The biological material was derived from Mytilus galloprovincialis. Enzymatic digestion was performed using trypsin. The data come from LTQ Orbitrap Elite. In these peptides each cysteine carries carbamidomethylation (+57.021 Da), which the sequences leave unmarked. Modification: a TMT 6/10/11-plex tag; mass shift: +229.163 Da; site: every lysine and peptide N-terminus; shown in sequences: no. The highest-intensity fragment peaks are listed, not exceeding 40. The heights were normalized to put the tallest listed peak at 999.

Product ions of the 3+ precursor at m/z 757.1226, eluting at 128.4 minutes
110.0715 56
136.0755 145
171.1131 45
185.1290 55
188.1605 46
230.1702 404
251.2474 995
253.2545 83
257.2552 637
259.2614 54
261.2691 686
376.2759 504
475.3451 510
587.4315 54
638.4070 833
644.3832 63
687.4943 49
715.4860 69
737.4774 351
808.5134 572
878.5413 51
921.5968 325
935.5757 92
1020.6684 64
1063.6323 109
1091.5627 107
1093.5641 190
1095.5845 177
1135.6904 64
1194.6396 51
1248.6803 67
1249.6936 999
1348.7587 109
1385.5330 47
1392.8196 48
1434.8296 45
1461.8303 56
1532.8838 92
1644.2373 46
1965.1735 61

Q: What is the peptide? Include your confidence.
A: KQYGQADVLAVYVK - 99%

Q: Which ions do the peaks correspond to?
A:
| m/z | ion |
|---|---|
| 1249.6936 | b7 |
| 638.4070 | y3 |
| 808.5134 | y5 |
| 475.3451 | y2 |
| 376.2759 | y1 |
| 230.1702 | whole tag |
| 737.4774 | y4 |
| 921.5968 | y6 |
| 136.0755 | Imm-Y |
| 1348.7587 | b8 |
| 1063.6323 | b5 |
| 1532.8838 | b10 |
| 935.5757 | b4 |
| 715.4860 | b2 |
| 1135.6904 | y8 |
| 1020.6684 | y7 |
| 1461.8303 | b9 |
| 185.1290 | internal LA |
| 587.4315 | b1 |
| 878.5413 | b3 |
| 687.4943 | a2 |
| 171.1131 | internal AV |

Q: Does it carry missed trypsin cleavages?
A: Total missed: 1 (after K1).

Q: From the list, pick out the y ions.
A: y1, y2, y3, y4, y5, y6, y7 and y8.